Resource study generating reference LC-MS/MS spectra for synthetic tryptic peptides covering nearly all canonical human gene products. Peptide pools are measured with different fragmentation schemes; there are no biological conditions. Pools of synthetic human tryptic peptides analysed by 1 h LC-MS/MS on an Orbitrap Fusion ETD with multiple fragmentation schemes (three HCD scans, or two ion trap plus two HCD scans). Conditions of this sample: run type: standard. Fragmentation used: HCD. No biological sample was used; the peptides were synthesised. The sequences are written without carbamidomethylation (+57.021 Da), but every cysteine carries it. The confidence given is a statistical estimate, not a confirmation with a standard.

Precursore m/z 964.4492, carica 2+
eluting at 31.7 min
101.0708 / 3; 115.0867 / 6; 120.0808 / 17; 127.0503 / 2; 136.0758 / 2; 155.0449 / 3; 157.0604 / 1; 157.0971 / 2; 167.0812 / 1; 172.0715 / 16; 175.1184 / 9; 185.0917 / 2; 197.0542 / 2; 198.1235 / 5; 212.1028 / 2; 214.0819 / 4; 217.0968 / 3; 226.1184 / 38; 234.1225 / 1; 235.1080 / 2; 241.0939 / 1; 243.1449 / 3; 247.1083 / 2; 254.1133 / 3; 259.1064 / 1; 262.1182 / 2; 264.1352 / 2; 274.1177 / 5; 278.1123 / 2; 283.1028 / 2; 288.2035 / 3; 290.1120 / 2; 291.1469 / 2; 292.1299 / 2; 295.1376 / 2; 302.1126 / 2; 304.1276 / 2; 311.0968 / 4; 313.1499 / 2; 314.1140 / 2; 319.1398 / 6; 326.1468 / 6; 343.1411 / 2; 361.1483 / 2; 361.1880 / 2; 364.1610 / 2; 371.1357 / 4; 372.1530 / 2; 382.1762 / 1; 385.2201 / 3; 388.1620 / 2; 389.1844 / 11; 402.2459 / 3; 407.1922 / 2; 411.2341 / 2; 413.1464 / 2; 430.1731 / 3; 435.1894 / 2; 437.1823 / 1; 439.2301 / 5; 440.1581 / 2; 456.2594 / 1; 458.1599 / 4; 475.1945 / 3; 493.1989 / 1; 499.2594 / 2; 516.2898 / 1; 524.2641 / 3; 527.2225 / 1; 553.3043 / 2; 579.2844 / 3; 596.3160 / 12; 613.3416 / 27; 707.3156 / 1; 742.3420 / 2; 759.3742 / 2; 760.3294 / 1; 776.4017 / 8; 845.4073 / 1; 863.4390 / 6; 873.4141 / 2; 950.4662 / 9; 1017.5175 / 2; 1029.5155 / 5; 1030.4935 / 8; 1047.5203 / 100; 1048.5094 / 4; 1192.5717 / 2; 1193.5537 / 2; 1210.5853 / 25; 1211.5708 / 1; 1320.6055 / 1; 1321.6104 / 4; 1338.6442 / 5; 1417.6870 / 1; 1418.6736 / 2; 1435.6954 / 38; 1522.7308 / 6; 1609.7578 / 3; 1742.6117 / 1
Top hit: GNFSSPQYPSSYPNNIR (very strong, 99%)
Chemical formula: C85H122N24O28 | Calculated monoisotopic mass: 1926.8860 Da | Matched intensity: 81% | Cleavages seen: 15 of 16 | Precursor neutral mass: 1926.884 Da | Order taken from the database: G1-N2
Peak assignments:
175.1184: y1
288.2035: y2
402.2459: y3
516.2898: y4
613.3416: y5
776.4017: y6
863.4390: y7
950.4662: y8
1047.5203: y9
524.2641: y9^2
1210.5853: y10
1338.6442: y11
1435.6954: y12
1522.7308: y13
1609.7578: y14
172.0715: b2
319.1398: b3
493.1989: b5
385.2201: y3-NH3
499.2594: y4-NH3
596.3160: y5-NH3
759.3742: y6-NH3
1029.5155: y9-H2O
1030.4935: y9-NH3
1192.5717: y10-H2O
1193.5537: y10-NH3
1321.6104: y11-NH3
1417.6870: y12-H2O
1418.6736: y12-NH3
155.0449: b2-NH3
302.1126: b3-NH3
388.1620: b4-H2O
475.1945: b5-H2O
291.1469: a3
157.0971: int(SP-CO)
167.0812: int(SP-H2O)
185.0917: int(SP)
198.1235: int(PQ-CO)
212.1028: int(PN)
217.0968: int(FS-H2O)
226.1184: int(PQ)
234.1225: int(NF-CO)
235.1080: int(FS)
262.1182: int(NF)
264.1352: int(QY-CO)
292.1299: int(QY)
295.1376: int(SPQ-H2O)
313.1499: int(SPQ)
326.1468: int(PNN)
389.1844: int(PQY)
435.1894: int(YPSS)
439.2301: int(PNNI)
101.0708: imm Q
120.0808: imm F
136.0758: imm Y